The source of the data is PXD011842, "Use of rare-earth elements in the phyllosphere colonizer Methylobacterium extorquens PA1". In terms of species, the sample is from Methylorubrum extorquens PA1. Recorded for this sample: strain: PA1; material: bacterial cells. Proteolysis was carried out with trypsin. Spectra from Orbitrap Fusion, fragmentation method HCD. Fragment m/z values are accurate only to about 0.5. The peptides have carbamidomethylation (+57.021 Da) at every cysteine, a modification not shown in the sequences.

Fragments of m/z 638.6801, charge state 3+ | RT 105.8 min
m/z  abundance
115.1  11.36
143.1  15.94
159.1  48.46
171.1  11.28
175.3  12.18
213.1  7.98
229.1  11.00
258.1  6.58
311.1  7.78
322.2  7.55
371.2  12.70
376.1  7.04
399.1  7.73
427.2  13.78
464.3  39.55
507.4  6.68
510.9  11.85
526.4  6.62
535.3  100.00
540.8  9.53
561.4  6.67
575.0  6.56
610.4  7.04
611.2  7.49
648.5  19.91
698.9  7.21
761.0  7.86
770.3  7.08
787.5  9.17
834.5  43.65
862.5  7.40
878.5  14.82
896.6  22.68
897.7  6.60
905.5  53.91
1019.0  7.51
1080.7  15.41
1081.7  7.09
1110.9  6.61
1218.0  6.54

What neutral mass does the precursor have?
Evaluating 3 × (m/z − 1.00728) gives 1913.018 Da.

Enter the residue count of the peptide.
The peptide has 20 residues.

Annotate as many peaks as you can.
ion	m/z
a(2)	143.1
imm(W)	159.1
b(2)	171.1
y(1)	175.3
y(2)	322.2
y(3)-NH3	376.1
b(6)	427.2
y(4)	464.3
b(7)	526.4
y(5)	535.3
b(13)++	540.8
y(6)	648.5
y(7)	834.5
b(11)-H2O	878.5
b(11)	896.6
b(11) M+1	897.7
y(8)	905.5
b(13)	1080.7
b(13) M+1	1081.7

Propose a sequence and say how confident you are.
AVGAGAVGDPTIAWLAAAFR (0.99)